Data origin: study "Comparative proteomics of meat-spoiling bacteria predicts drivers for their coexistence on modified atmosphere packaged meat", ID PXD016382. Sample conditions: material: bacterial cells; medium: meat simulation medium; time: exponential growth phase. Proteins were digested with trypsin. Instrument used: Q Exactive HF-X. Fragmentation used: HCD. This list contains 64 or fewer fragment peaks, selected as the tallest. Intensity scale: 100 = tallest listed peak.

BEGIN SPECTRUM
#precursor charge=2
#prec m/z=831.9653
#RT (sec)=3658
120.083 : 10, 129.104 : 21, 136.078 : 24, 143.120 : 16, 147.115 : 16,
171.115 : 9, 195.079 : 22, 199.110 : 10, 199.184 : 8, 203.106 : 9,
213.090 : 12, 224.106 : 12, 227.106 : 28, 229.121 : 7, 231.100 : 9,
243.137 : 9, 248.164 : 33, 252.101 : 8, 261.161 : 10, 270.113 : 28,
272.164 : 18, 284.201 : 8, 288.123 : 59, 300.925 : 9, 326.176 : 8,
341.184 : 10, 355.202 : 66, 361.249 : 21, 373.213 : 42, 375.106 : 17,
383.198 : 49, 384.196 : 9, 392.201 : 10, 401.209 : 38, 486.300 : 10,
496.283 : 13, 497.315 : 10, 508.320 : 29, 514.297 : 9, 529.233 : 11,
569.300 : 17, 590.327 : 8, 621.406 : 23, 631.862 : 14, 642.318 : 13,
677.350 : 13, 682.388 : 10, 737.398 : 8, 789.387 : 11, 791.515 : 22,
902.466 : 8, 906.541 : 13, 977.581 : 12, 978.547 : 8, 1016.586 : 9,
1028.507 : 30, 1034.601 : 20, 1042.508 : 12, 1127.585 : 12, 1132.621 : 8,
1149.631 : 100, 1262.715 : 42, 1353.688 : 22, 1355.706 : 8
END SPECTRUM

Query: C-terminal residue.
K, that is, lysine.

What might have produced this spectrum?
ETGLLN[Deamidated]GADGILFITK
Chance of being right: 99%

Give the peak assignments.
* 120.083 = F immonium
* 129.104 = y1-18
* 143.120 = internal-GL-28
* 147.115 = y1
* 171.115 = internal-GL
* 203.106 = a2
* 213.090 = b2-18
* 229.121 = internal-LN[Deamidated]
* 231.100 = b2
* 248.164 = y2
* 270.113 = b3-18
* 272.164 = internal-TGL
* 284.201 = internal-GLL
* 288.123 = b3
* 361.249 = y3
* 373.213 = a4
* 383.198 = b4-18
* 401.209 = b4
* 486.300 = a5
* 496.283 = b5-18
* 508.320 = y4
* 514.297 = b5
* 621.406 = y5
* 631.862 = y12^2
* 791.515 = y7
* 906.541 = y8
* 977.581 = y9
* 1016.586 = y10-18
* 1034.601 = y10
* 1149.631 = y11
* 1262.715 = y12

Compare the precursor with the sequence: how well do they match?
theoretical_mz=831.9511; error=+17.1 ppm.

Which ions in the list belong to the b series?
b2, b3, b4 and b5.